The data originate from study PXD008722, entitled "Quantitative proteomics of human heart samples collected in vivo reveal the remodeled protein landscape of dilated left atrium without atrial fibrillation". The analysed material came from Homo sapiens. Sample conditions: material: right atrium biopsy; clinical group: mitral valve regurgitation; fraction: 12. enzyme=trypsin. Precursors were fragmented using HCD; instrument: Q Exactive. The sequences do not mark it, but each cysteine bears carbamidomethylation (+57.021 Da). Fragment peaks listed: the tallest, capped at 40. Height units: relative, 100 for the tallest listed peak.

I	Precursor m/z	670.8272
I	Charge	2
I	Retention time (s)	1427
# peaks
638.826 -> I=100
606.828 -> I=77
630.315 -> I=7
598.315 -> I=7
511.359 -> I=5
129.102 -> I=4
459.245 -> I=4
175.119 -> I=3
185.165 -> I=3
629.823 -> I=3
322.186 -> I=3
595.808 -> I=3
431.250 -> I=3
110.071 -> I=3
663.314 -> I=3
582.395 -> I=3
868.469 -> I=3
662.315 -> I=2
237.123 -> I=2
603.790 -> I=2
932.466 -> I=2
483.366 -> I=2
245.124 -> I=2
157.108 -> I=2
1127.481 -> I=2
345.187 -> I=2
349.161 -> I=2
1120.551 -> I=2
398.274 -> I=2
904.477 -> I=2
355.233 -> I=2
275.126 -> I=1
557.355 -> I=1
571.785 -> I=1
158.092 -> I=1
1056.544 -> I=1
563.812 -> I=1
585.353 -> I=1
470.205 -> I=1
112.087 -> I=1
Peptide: RMALLM(ox)AEM(ox)SR, 90%
Formula: C53H97N17O17S3
Calculated mass: 1339.6410 Da
Error: -0.9 ppm
Backbone bonds with an ion: 3 of 10
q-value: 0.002
From protein: Vinculin (VCL, P18206)
Residues: 993-1003
Protein's organism: Homo sapiens
Measured neutral mass: 1339.640 Da
Peaks accounted for: 112.087 immonium R-17; 157.108 y1-18; 158.092 y1-17; 175.119 y1; 245.124 y2-17; 345.187 y3-64; 557.355 a5; 585.353 b5; 638.826 p-64^2+; 662.315 p-17^2+; 868.469 b8-64; 904.477 a8; 932.466 b8; 1120.551 y10-64